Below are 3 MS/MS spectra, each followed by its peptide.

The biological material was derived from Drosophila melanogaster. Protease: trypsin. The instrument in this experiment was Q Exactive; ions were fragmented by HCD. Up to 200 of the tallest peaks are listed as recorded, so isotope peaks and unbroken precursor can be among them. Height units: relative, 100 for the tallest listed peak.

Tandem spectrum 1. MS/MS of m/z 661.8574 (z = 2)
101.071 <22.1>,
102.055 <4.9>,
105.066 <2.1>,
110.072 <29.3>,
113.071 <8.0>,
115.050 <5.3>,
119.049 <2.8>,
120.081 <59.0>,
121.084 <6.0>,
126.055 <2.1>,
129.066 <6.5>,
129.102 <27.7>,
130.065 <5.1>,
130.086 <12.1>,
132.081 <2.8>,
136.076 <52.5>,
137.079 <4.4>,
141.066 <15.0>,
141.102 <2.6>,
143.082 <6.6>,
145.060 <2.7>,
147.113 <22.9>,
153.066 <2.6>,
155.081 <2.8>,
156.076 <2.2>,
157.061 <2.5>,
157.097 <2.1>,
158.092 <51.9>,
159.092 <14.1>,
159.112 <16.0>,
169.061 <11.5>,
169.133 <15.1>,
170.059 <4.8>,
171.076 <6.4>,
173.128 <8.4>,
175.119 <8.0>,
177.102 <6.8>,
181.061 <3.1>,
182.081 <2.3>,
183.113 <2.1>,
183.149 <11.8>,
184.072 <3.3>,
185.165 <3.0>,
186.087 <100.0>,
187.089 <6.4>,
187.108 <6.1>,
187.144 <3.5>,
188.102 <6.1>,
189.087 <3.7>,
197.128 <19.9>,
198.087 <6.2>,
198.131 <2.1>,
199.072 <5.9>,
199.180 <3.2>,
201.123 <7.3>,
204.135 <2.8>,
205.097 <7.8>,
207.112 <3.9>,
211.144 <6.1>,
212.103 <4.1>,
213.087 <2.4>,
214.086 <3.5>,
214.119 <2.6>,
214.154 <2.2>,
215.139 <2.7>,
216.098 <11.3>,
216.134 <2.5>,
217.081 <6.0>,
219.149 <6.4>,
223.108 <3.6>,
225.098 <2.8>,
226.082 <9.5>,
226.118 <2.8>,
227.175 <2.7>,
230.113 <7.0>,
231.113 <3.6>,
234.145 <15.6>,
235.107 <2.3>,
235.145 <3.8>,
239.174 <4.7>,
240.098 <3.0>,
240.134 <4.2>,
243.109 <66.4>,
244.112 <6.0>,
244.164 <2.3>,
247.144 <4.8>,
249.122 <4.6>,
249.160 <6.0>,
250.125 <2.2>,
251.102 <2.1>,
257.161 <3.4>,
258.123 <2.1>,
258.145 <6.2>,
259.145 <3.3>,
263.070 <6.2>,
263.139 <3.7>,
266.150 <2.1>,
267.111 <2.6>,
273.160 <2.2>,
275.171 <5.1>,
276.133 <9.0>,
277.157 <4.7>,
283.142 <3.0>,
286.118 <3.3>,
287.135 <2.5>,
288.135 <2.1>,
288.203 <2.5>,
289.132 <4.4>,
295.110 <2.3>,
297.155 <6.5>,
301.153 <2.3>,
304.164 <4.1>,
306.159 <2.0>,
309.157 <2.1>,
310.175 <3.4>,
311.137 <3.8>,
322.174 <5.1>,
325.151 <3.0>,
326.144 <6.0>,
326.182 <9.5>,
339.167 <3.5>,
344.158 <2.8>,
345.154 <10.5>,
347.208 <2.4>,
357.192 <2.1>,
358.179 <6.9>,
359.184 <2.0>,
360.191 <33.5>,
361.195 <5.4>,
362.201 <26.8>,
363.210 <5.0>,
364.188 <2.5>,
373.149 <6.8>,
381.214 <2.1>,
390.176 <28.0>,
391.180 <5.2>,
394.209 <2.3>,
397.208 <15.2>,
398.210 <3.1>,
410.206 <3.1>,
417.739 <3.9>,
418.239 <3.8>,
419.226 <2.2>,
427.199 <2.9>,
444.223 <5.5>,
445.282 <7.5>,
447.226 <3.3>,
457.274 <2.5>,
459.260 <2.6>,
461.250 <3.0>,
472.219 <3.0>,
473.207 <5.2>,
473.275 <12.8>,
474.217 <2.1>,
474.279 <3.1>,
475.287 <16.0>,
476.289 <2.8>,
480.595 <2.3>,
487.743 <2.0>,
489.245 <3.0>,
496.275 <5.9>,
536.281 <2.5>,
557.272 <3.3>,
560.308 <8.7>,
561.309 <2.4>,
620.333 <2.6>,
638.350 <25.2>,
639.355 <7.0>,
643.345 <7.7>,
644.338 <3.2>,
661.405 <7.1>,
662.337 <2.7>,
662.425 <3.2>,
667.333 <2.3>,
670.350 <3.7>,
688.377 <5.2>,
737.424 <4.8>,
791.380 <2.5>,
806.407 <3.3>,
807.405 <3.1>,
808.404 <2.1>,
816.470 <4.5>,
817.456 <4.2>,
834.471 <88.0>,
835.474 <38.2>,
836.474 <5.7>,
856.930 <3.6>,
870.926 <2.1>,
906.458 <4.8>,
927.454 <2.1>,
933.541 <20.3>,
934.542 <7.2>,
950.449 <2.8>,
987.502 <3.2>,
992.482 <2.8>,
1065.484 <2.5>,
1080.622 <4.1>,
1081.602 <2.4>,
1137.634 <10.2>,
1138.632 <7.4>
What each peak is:
- 147.11: y1
- 275.17: y2
- 362.20: y3
- 475.29: y4
- 638.35: y5
- 737.42: y6
- 834.47: y7
- 417.74: y7(2+)
- 933.54: y8
- 1137.63: y10
- 186.09: b2
- 243.11: b3
- 390.18: b4
- 489.25: b5
- 129.10: y1-H2O
- 130.09: y1-NH3
- 257.16: y2-H2O
- 258.15: y2-NH3
- 457.27: y4-H2O
- 560.31: y10-H2O(2+)
- 169.06: b2-NH3
- 225.10: b3-H2O
- 226.08: b3-NH3
- 373.15: b4-NH3
- 472.22: b5-NH3
- 158.09: a2
- 461.25: a5
- 129.07: int. AG
- 169.13: int. VP-CO
- 173.13: int. LS-CO
- 177.10: int. GF-CO
- 183.11: int. LS-H2O
- 188.10: int. SQ-CO
- 197.13: int. VP
- 198.09: int. SQ-H2O
- 201.12: int. LS
- 205.10: int. GF
- 216.10: int. SQ
- 219.15: int. FV-CO
- 235.15: int. VY-CO
- 247.14: int. FV
- 249.16: int. YL-CO
- 263.14: int. VY
- 276.13: int. AGF
- 277.16: int. YL
- 304.16: int. GFV
- 360.19: int. PVY
- 364.19: int. YLS
- 459.26: int. VPVY
- 473.28: int. PVYL
- 101.07: Imm-Q
- 120.08: Imm-F
- 136.08: Imm-Y
- 121.08: Imm-F+i
- 137.08: Imm-Y+i
- 187.09: b2+i
- 198.13: int. VP+i
- 244.11: b3+i
- 361.20: int. PVY+i
- 391.18: b4+i
- 418.24: y7(2+)+i
- 474.28: int. PVYL+i
- 476.29: y4+i
- 639.36: y5+i
- 835.47: y7+i
- 836.47: y7+2i
- 934.54: y8+i
- 1138.63: y10+i
Leading candidate: NAGFVPVYLSQK (0.99)
Precursor mass error: -2.1 ppm
Cleavages seen: 10 of 11
From protein: RNA cytidine acetyltransferase (l(1)G0020, Q9W3C1)

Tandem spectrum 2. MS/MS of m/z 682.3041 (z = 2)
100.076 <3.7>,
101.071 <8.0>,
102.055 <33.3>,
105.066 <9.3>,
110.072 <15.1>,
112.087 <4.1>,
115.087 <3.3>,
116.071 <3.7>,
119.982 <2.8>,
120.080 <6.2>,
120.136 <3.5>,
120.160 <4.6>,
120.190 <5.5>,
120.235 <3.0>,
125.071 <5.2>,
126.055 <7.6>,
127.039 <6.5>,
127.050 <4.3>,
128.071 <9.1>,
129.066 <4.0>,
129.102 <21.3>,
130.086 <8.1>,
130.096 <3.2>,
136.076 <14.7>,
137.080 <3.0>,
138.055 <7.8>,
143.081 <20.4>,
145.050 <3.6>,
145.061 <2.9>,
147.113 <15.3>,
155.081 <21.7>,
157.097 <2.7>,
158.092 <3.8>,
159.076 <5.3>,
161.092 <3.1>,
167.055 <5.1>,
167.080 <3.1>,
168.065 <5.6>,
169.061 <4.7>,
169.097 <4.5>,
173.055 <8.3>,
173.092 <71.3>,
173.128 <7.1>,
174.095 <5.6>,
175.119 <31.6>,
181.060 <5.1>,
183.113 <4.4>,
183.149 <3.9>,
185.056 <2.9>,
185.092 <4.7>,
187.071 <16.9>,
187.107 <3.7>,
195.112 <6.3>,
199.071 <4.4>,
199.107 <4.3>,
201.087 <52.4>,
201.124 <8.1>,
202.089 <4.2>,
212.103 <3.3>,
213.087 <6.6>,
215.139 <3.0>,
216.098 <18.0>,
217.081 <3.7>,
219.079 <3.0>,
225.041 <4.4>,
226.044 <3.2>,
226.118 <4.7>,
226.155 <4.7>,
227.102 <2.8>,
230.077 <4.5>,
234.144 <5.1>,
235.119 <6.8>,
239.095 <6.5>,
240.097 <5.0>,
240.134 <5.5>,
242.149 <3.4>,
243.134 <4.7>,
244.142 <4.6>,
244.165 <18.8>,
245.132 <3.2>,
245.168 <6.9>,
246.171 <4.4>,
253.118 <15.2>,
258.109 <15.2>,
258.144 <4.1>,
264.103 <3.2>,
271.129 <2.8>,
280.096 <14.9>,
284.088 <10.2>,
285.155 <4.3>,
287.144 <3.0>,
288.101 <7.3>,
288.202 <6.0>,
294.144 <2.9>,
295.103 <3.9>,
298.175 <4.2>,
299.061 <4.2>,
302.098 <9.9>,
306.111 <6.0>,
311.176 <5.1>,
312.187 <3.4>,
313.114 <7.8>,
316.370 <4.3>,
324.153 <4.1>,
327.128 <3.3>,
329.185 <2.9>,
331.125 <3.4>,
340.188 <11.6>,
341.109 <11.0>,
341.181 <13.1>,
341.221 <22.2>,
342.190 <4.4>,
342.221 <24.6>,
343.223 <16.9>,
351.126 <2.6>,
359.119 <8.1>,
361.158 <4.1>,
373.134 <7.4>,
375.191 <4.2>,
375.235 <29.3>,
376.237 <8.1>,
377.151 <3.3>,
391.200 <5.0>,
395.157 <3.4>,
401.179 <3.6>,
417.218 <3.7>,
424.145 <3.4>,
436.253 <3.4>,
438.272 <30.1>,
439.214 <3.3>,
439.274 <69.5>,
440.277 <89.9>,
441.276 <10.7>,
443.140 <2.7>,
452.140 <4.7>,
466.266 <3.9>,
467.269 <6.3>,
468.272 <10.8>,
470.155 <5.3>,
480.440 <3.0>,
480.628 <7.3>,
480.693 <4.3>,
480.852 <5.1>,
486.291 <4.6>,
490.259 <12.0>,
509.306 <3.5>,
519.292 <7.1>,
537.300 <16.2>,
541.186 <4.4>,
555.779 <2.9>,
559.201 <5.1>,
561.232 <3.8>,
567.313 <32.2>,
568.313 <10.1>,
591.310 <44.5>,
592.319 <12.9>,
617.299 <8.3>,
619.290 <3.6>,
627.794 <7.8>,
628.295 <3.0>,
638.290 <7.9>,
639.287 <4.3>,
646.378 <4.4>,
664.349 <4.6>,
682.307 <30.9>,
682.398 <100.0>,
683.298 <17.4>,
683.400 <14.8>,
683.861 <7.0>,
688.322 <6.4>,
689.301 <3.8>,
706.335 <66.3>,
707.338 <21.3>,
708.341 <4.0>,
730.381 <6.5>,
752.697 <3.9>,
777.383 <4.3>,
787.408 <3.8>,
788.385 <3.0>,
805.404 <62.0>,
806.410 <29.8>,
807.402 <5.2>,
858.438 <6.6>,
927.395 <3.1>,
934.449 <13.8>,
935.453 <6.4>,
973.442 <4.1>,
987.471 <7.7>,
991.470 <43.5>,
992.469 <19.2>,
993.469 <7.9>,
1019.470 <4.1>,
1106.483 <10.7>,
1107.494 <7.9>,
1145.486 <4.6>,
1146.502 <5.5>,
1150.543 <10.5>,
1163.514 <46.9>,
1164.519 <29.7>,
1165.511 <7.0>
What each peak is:
- 175.12: y1
- 288.20: y2
- 375.24: y3
- 490.26: y4
- 591.31: y5
- 706.34: y6
- 805.40: y7
- 934.45: y8
- 991.47: y9
- 1163.51: y11
- 201.09: b2
- 258.11: b3
- 373.13: b4
- 559.20: b6
- 158.09: y1-NH3
- 688.32: y6-H2O
- 788.39: y7-NH3
- 1146.50: y11-NH3
- 541.19: b6-H2O
- 173.09: a2
- 230.08: int. GDG
- 284.09: int. EGD-H2O
- 302.10: int. EGD
- 359.12: int. EGDG
- 102.06: Imm-E
- 112.09: Imm-R-NH3
- 174.10: a2+i
- 202.09: b2+i
- 376.24: y3+i
- 592.32: y5+i
- 707.34: y6+i
- 708.34: y6+2i
- 806.41: y7+i
- 935.45: y8+i
- 992.47: y9+i
- 993.47: y9+2i
- 1164.52: y11+i
Leading candidate: AEGDGEVDTDSIR (0.99)
Precursor mass error: +2.7 ppm
Cleavages seen: 11 of 12
From protein: Lamin-B receptor (LBR, Q8MLV1)

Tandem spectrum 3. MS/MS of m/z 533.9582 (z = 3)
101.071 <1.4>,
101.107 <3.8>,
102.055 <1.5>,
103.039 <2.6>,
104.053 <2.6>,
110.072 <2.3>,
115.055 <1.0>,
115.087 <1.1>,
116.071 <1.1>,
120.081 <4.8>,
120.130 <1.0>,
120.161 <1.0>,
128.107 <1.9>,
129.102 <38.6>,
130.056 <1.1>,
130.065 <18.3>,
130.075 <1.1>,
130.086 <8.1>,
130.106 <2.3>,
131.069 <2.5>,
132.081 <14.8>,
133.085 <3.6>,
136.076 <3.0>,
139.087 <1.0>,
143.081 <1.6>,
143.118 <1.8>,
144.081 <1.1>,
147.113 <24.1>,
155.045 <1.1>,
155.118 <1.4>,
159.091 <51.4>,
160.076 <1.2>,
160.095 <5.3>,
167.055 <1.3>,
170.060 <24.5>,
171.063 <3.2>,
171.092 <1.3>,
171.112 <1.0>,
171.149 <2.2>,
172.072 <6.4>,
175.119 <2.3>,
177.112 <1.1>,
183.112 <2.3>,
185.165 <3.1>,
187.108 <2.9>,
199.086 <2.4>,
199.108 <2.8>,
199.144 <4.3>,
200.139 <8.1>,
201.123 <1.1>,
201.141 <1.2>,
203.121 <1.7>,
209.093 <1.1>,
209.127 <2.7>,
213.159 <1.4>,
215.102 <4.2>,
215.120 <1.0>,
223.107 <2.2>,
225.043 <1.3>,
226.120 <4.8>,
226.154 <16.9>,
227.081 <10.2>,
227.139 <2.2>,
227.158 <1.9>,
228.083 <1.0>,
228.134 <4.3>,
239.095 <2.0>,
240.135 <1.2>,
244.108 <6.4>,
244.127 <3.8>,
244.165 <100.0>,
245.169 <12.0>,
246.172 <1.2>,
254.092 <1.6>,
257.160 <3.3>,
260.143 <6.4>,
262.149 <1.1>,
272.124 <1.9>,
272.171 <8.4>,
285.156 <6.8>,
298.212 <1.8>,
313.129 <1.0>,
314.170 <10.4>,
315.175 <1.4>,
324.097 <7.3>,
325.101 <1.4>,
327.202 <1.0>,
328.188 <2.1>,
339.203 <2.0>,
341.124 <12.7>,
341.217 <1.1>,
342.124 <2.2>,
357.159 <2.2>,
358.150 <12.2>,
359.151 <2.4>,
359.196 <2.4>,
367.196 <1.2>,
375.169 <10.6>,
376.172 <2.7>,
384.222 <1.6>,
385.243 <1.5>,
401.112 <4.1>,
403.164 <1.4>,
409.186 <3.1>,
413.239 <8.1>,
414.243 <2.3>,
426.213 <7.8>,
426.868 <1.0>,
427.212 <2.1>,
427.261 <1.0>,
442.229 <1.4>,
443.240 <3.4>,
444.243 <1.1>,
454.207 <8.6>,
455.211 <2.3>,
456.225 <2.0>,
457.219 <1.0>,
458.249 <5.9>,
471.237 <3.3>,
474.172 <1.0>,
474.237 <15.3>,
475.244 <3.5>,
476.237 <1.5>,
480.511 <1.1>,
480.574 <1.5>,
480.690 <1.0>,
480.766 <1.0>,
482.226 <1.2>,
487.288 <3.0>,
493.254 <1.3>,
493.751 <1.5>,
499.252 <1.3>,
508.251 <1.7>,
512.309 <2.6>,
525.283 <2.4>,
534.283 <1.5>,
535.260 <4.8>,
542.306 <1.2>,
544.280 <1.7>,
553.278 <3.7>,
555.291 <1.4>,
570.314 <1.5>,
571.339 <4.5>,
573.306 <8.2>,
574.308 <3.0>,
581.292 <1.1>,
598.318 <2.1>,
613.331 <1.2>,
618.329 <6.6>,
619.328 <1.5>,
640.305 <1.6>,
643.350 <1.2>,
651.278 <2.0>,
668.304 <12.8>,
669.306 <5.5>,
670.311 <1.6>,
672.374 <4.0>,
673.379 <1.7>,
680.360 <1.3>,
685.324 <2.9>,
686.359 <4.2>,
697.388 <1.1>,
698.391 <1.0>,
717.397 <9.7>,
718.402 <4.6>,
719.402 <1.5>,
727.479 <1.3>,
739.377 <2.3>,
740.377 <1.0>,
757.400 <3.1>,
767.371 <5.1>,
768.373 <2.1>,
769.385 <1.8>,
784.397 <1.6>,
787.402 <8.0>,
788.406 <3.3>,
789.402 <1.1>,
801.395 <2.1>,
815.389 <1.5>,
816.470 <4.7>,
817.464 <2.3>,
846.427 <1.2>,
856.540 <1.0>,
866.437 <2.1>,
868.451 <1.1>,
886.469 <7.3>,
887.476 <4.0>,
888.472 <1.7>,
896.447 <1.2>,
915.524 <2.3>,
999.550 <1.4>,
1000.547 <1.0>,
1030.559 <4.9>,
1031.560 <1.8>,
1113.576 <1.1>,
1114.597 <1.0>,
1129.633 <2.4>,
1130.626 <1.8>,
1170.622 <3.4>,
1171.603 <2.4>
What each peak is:
- 147.11: y1
- 244.17: y2
- 359.20: y3
- 487.29: y4
- 618.33: y5
- 717.40: y6
- 816.47: y7
- 915.52: y8
- 1030.56: y9
- 1129.63: y10
- 244.11: b2
- 358.15: b3
- 471.24: b4
- 685.32: b6
- 784.40: b7
- 1113.58: b10
- 129.10: y1-H2O
- 130.09: y1-NH3
- 226.15: y2-H2O
- 227.14: y2-NH3
- 171.09: y3-H2O(2+)
- 341.12: b3-NH3
- 454.21: b4-NH3
- 553.28: b5-NH3
- 668.30: b6-NH3
- 767.37: b7-NH3
- 866.44: b8-NH3
- 443.24: a4
- 171.15: int. VV-CO
- 172.07: int. GN
- 185.17: int. IV-CO
- 187.11: int. VD-CO
- 199.14: int. VV
- 200.14: int. NI-CO
- 213.16: int. IV
- 215.10: int. VD
- 228.13: int. NI
- 244.13: int. KD
- 260.14: int. MK
- 285.16: int. GNI
- 298.21: int. VVV
- 314.17: int. VDV
- 327.20: int. NIV
- 328.19: int. IVD
- 375.17: int. MKD
- 384.22: int. GNIV
- 413.24: int. VDVV
- 442.23: int. NIVD
- 474.24: int. VMKD
- 101.11: Imm-K
- 104.05: Imm-M
- 159.09: Imm-W
- 160.10: Imm-W+i
- 201.14: int. NI-CO+i
- 227.16: y2-H2O+i
- 245.17: y2+i
- 246.17: y2+2i
- 315.18: int. VDV+i
- 342.12: b3-NH3+i
- 359.15: b3+i
- 376.17: int. MKD+i
- 414.24: int. VDVV+i
- 444.24: a4+i
- 455.21: b4-NH3+i
- 475.24: int. VMKD+i
- 619.33: y5+i
- 669.31: b6-NH3+i
- 670.31: b6-NH3+2i
- 718.40: y6+i
- 719.40: y6+2i
- 768.37: b7-NH3+i
- 1031.56: y9+i
- 1130.63: y10+i
Leading candidate: WGNIVDVVVMKDPK (0.99)
Precursor mass error: +2.3 ppm
Cleavages seen: 12 of 13
From protein: Heterogeneous nuclear ribonucleoprotein 87F (Hrb87F, P48810)